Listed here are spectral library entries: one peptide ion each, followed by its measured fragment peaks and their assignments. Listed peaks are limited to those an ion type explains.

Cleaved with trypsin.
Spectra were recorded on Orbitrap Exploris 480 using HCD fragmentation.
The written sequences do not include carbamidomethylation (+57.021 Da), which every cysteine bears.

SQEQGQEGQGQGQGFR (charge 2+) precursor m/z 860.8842
112.087	7	imm(R-NH3)
175.119	37	y1
186.087	10	internal QG
199.070	8	b2-NH3
216.097	97	b2
240.097	21	internal QE-H2O
258.108	18	internal QE
297.119	21	internal EQG-H2O
314.146	13	internal QGQ
315.130	10	internal EQG
317.144	8	a3
322.186	11	y2
328.113	13	b3-NH3
345.140	32	b3
379.208	36	y3
443.187	13	internal QEQG
473.199	8	b4
507.270	9	y4
513.193	7	b5-NH3
530.219	8	b5
564.288	46	y5
641.254	9	b6-NH3
679.812	15	y13-H2O²⁺
692.345	17	y6
732.340	13	y7-NH3
749.367	89	y7
769.310	8	b7-H2O
877.420	14	y8
917.421	15	y9-NH3
934.448	96	y9
1045.480	15	y10-H2O
1063.489	74	y10
1174.522	13	y11-NH3
1191.550	22	y11
1231.550	17	y12-NH3
1248.567	100	y12
1359.604	8	y13-NH3
1376.633	28	y13
1505.661	32	y14
Conf.: 99%